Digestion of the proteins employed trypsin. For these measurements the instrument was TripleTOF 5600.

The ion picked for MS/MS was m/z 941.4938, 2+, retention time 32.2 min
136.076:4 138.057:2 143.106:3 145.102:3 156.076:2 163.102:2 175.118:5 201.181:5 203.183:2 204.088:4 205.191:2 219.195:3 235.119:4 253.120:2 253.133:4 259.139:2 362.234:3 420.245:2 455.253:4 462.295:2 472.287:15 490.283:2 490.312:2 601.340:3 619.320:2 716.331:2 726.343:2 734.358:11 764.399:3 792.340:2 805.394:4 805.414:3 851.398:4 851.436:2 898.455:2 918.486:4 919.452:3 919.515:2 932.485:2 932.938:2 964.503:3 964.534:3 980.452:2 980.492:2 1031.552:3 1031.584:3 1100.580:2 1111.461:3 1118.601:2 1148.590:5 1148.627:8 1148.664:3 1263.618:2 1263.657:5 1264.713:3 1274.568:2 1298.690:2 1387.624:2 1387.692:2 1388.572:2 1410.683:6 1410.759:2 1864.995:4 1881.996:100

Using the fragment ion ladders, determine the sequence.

Neutral mass 1880.973 Da (precursor m/z 941.4938, 2+).

y series (read from the C-terminus; start 19.018, water plus a proton):
y1 175.118: +156.100 = R
y ion 472.287: +297.169 = an unresolved gap
y ion 601.340: +129.053 = E
y ion 764.399: +163.059 = Y
y ion 851.436: +87.037 = S
y ion 964.503: +113.067 = L/I
y ion 1148.627: +184.124 = maybe A + L/I; order not shown
y ion 1263.657: +115.030 = D
Subtract the last y ion from the whole peptide (MH+): 618.32 = maybe Q + W, after taking off the terminal +304.21; order not shown

b series, reading in from the N-terminus, initial value a proton (1.007):
b1 362.234: +361.227 = G with the terminal +304.21
b2 490.283: +128.049 = Q
b4 734.358: +244.075 = maybe D + E, or M(+15.99) + P; order not shown
b5 805.394: +71.036 = A
b6 918.486: +113.092 = L/I
b7 1031.552: +113.066 = L/I
b8 1118.601: +87.049 = S

Joining the ladders at b 490.283 and y 1263.657: 129.05 = E

Reading, N- to C-terminus: [+304.2054]-GQEDALLSYE<gap 297.169>R (unresolved stretches are given as masses). Read L as L or I.

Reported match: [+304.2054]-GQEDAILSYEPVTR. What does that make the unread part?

PVT weighs 297.169, for the gap of 297.169.
The whole peptide comes to 1880.979 Da, against 1880.973 measured.

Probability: 0.99
Assignments: {"y1+": 175.118, "y4+": 472.287, "y5+": 601.340, "y6+": 764.399, "y7+": 851.436, "y8+": 964.503, "y10+": 1148.627, "y11+": 1263.657, "b1+": 362.234, "b2+": 490.283, "b4+": 734.358, "b5+": 805.394, "b6+": 918.486, "b7+": 1031.552, "b8+": 1118.601, "b10+": 1410.683, "y2-NH3+": 259.139, "y4-NH3+": 455.253, "b8-H2O+": 1100.580, "a2+": 462.295, "prec-H2O++": 932.485, "immonium Y": 136.076}